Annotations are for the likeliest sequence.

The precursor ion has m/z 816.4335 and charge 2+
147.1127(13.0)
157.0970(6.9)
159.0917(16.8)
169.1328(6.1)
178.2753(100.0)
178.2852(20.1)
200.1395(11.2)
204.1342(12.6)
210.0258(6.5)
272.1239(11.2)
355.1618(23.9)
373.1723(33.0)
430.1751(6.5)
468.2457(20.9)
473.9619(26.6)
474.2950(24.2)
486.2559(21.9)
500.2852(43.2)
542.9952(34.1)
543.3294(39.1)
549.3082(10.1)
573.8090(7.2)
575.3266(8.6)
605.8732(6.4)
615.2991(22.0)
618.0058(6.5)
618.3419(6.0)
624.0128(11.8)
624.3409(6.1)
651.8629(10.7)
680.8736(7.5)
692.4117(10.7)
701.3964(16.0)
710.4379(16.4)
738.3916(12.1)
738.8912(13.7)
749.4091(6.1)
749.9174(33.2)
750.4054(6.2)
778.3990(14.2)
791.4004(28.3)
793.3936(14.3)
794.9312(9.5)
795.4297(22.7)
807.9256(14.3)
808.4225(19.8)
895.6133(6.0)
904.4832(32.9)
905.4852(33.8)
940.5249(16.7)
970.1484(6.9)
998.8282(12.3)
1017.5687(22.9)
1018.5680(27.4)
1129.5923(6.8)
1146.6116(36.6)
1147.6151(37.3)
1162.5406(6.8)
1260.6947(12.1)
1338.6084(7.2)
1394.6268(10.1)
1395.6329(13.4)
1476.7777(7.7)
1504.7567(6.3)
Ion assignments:
ion	m/z
y1 +K	147.11
y2 +G	204.13
y5 +RQS	575.33
y7 +TD	791.40
y8 +I	904.48
y9 +I	1017.57
y10 +E	1146.61
y10++	573.81
y12++ +TI	680.87
y13++ +D	738.39
b1 +(carb)-I	157.10
b2 +D	272.12
b3 +T	373.17
b4 +I	486.26
b5 +E	615.30
y9-H2O++	500.29
y10-NH3	1129.59
b3-H2O	355.16
b4-H2O	468.25
precursor-NH3++	807.93
y13++ 13C	738.89
precursor-NH3++ 13C	808.42
y8 13C	905.49
y9 13C	1018.57
y10 13C	1147.62
Putative peptide: (carb)-IDTIEIITDRQSGK (0.90)
PTMs: carbamylation on the N-terminus; Elemental formula: C68H118N20O26; Calculated monoisotopic mass: 1630.8526 Da; Precursor mass error: -0.1 ppm; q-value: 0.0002; Order not shown by the fragments: T8-D9, R10-S12

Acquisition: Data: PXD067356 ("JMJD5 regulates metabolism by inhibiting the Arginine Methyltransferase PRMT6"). The study's record names Homo sapiens and Mus musculus. The sample: genotype: JMJD5 wild type. The protease used was trypsin. Which instrument and fragmentation? Orbitrap Fusion Lumos and HCD.